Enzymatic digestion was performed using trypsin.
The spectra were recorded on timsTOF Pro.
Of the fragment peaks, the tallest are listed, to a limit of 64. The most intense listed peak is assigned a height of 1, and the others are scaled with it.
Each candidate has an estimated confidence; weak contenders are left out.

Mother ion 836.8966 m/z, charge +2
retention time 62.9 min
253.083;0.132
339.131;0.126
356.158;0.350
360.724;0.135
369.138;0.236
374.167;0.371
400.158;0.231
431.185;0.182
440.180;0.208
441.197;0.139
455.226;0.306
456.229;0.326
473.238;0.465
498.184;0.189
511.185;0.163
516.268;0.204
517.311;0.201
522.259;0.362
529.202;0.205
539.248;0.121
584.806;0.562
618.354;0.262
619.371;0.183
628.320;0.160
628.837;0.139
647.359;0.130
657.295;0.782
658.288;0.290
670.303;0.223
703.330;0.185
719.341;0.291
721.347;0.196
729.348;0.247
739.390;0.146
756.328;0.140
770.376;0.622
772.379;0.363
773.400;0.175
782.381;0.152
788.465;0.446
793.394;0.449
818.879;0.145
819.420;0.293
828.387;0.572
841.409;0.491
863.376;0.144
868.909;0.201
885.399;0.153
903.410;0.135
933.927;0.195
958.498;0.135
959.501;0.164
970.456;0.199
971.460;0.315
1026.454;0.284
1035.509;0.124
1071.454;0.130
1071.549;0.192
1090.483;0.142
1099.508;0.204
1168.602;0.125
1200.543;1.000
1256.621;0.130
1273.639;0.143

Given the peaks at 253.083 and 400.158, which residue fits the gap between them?
The match is phenylalanine (F): gap 147.075, residue mass 147.068.

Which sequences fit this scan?
NTTGVTEEALKEFSM[Oxidation]
ID confidence: 0.99

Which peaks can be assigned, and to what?
mz,ion
253.083,y2
356.158,b4-H2O
374.167,b4
400.158,y3
455.226,b5-H2O
473.238,b5
511.185,y4-H2O
529.202,y4
628.320,b12-H2O 2+
657.295,y5
670.303,y12-NH3 2+
703.330,b7
729.348,y13 2+
770.376,y6
828.387,parent-NH3 2+
841.409,y7
885.399,b9-H2O
903.410,b9
970.456,y8
1035.509,y9-CH4SO
1099.508,y9
1200.543,y10
1256.621,b12-NH3
1273.639,b12

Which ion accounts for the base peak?
m/z: 1200.543 | Ion: y10 | Description: the last 10 residues (TEEALKEFSM), charge 1+

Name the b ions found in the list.
b4, b5, b7, b9 and b12.

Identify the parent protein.
Spectrin alpha chain, non-erythrocytic 1 (SPTAN1, Q13813), residues 2316 to 2330.

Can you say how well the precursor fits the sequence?
The calculated m/z is 836.8904, so the error is +7.5 ppm.